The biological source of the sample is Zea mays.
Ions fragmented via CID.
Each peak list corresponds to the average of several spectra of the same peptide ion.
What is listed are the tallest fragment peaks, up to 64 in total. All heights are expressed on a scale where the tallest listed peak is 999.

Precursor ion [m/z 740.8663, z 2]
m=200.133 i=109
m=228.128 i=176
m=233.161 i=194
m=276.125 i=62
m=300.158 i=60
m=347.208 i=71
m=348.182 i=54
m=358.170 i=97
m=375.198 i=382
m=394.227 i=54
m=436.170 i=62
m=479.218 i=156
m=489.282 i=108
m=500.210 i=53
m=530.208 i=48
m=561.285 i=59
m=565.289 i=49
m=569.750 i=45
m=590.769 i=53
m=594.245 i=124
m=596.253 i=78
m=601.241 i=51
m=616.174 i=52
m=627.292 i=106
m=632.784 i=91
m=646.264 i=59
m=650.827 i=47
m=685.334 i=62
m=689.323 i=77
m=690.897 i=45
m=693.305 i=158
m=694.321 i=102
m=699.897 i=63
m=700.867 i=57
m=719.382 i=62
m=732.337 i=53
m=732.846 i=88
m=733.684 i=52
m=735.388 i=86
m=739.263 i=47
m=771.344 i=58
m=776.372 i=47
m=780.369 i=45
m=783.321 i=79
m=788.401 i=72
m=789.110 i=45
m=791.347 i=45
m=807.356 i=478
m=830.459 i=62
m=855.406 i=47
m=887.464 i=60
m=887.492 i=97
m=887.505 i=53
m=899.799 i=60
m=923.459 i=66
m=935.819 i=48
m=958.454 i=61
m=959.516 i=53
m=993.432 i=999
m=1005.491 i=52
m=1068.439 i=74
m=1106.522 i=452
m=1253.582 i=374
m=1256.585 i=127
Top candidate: NIFLWNVDMSNK - 0.99
Explained intensity: 57% | Bond coverage: 8 of 11 | Order taken from the database: N1-I2, S10-K12
Explained peaks:
993.43,y8+
807.36,y7+
1106.52,y9+
375.20,b3+
1253.58,y10+
228.13,b2+
693.31,y6+
479.22,y4+
594.25,y5+
200.13,a2+
627.29,y10++
358.17,b3-NH3+
732.85,precursor-NH3++ isotope
788.40,b6+
347.21,a3+
887.46,b7+
348.18,y3+
732.34,precursor-NH3++